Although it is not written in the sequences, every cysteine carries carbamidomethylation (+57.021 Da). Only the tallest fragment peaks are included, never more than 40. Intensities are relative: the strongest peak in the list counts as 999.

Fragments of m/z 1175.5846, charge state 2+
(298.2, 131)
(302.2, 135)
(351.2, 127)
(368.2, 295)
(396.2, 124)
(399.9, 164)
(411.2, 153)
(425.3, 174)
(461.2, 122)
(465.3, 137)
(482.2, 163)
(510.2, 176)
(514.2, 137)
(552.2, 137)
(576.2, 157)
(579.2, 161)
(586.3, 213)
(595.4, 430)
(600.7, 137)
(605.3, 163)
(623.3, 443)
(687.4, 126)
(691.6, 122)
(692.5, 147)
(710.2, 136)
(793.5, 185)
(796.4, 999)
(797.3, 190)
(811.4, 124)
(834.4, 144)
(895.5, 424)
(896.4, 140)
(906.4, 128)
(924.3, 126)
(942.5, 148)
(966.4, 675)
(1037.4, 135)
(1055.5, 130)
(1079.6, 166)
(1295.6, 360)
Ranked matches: {"AGN[-17.0265]GLGGLSTMLSEIAVGYDNSLK": "likely"}
Fragment assignments: 368.2 = a5, 396.2 = b5, 425.3 = a6, 461.2 = y4, 482.2 = a7, 510.2 = b7, 576.2 = y5, 595.4 = a8, 605.3 = b8-H2O, 623.3 = b8, 692.5 = b9-H2O, 710.2 = b9, 793.5 = b10-H2O, 796.4 = y7, 797.3 = y7 isotope, 811.4 = b10, 895.5 = y8, 896.4 = y8 isotope, 924.3 = b11-H2O, 942.5 = b11, 966.4 = y9, 1037.4 = b12-H2O, 1055.5 = b12, 1079.6 = y10, 1295.6 = y12

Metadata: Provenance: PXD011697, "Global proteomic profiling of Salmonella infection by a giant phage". organism=Salmonella phage SPN3US. Recorded for this sample: material: cells; medium: M9CA medium with glucose. Digestion was done with trypsin. The mass spectrometer was Orbitrap Fusion Lumos. The fragment scans are low resolution (about ±0.5 m/z).